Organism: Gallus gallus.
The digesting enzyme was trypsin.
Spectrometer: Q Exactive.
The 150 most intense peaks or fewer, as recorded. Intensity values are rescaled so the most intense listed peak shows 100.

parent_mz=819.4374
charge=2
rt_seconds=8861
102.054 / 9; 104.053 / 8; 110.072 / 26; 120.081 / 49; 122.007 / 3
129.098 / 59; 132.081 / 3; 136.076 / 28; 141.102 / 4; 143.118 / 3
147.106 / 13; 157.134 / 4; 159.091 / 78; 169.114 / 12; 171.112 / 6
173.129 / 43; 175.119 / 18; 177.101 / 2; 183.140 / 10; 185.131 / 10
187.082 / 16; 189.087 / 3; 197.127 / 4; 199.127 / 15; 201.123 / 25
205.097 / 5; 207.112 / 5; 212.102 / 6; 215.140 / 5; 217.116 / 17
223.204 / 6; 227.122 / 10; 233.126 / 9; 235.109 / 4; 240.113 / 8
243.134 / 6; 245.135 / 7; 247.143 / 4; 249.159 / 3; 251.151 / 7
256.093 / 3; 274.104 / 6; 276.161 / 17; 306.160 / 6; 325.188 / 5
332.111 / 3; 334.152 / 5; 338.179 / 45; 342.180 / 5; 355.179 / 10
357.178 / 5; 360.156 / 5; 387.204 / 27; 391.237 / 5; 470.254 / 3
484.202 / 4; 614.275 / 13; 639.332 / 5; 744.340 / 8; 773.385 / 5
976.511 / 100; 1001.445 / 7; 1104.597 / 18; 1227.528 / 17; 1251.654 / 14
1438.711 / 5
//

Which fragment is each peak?
immonium E at 102.054; immonium F at 120.081; immonium Y at 136.076; immonium W at 159.091; a2 at 173.129; y1 at 175.119; b2 at 201.123; EL-CO internal at 215.140; EL internal at 243.134; y2 at 338.179; b3 at 387.204; PAELID internal at 639.332; y8 at 976.511; y9 at 1104.597; y10 at 1251.654

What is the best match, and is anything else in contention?
SLWFKPAELIDYR
Conf.: 0.98
Close rivals: none

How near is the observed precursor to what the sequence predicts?
Calculation gives m/z 819.4379, hence an error of -0.7 ppm.

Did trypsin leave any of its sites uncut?
None.

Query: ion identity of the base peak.
Peak at m/z 976.511, assigned y8: the last 8 residues (PAELIDYR), charge 1+.